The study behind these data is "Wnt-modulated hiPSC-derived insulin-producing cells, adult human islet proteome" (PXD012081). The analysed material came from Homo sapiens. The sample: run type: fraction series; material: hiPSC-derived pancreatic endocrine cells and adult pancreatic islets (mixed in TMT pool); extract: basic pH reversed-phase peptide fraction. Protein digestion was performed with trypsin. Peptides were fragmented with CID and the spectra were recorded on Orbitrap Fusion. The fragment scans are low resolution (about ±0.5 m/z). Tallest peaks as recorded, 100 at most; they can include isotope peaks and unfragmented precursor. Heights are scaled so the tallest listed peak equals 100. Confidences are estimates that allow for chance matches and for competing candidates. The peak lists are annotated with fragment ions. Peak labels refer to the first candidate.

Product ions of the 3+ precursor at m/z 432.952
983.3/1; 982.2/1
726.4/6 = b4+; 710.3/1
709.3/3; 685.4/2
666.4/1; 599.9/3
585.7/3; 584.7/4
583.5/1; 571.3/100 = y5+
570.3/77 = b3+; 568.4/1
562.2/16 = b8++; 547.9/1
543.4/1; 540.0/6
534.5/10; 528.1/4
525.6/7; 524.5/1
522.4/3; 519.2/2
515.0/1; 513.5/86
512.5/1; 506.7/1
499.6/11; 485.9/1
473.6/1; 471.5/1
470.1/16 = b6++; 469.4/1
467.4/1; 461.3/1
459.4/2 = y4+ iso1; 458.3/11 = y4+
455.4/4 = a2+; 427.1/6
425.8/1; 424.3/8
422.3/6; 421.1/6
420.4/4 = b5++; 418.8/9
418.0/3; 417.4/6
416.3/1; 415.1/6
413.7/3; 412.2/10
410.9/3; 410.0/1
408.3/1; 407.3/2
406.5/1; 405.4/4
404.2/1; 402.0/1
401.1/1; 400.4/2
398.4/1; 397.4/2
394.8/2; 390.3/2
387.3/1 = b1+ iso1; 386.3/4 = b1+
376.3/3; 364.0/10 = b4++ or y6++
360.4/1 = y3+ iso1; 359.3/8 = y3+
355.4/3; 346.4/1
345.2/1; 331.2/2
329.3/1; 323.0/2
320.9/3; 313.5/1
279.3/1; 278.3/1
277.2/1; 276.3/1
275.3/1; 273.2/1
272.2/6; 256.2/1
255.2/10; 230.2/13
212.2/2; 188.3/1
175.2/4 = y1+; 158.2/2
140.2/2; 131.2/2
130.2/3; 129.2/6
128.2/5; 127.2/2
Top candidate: (+229.16)-RPSRLVALR (95%)
Theoretical neutral mass: 1295.8353 Da | Intensity explained: 44% | Source protein: Beta-1 adrenergic receptor (ADRB1, P08588) | Protein positions: 310-318 | Taxon: Homo sapiens | Measured neutral mass: 1295.834 Da